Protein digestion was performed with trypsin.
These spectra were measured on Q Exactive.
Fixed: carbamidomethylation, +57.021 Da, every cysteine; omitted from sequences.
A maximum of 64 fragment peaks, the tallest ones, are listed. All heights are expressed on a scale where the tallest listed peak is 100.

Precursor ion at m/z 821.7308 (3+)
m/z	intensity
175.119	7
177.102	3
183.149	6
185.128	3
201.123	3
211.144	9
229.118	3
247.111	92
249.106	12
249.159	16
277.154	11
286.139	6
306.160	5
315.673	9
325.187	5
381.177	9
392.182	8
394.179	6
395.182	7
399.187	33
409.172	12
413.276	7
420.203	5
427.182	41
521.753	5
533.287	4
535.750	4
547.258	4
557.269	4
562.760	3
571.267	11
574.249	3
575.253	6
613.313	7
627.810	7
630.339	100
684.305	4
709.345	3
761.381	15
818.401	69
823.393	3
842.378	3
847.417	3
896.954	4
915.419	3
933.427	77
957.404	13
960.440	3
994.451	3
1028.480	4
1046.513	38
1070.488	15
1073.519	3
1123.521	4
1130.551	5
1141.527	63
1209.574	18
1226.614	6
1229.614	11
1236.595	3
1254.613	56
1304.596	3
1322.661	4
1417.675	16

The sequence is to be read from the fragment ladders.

The precursor's neutral mass is 2462.171 Da, given m/z 821.7308 and charge 3+.

y ions in order from the C-terminus, measured from water plus a proton (19.018):
y1 175.119: +156.101 = R
y2 306.160: +131.041 = M
y3 420.203: +114.043 = N
y4 533.287: +113.084 = L/I
y5 630.339: +97.052 = P
y6 761.381: +131.042 = M
y7 818.401: +57.020 = G
y8 933.427: +115.026 = D
y9 1046.513: +113.086 = L/I
y10 1209.574: +163.061 = Y
y11 1322.661: +113.087 = L/I
Final y -> MH+: 1140.52 = an open gap

b ions: N-terminus first, starting mass one proton (1.007):
b? 684.305: +683.298 = an open gap
b? 842.378: +158.073 = a gap that could be A + S, or G + T
b? 957.404: +115.026 = D
b? 1070.488: +113.084 = L/I
b? 1141.527: +71.039 = A
b? 1254.613: +113.086 = L/I
b? 1417.675: +163.062 = Y

So far the sequence reads [683.298 Da][158.073 Da]DLALYLDGMPLNMR, with masses in place of the unread parts. Any L could be I.

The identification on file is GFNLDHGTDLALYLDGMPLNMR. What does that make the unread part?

Gap 683.298 -> GFNLDH (683.303)
Gap 158.073 -> GT (158.069)
Whole peptide: calculated 2462.172 Da, measured 2462.171.

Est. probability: 0.99
Fragment assignments:
y1 +R: 175.12
y2 +M: 306.16
y3 +N: 420.20
y4 +L: 533.29
y5 +P: 630.34
y5++: 315.67
y6 +M: 761.38
y7 +G: 818.40
y8 +D: 933.43
y9 +L: 1046.51
y10 +Y: 1209.57
y11 +L: 1322.66
b6: 684.31
b8 +GT: 842.38
b9 +D: 957.40
b10 +L: 1070.49
b10++: 535.75
b11 +A: 1141.53
b11++: 571.27
b12 +L: 1254.61
b12++: 627.81
b13 +Y: 1417.68
b13++: 709.35
b15++ +LD: 823.39
y5-NH3: 613.31
y8-H2O: 915.42
b11-H2O: 1123.52
b11-NH3++: 562.76
b12-H2O: 1236.60
a2: 177.10
a12: 1226.61
int(PL-CO): 183.15
int(LA): 185.13
int(LD-CO): 201.12
int(PL): 211.14
int(LD): 229.12
int(LY-CO): 249.16
int(LY): 277.15
int(LDG): 286.14
int(PLN): 325.19
int(YLD): 392.18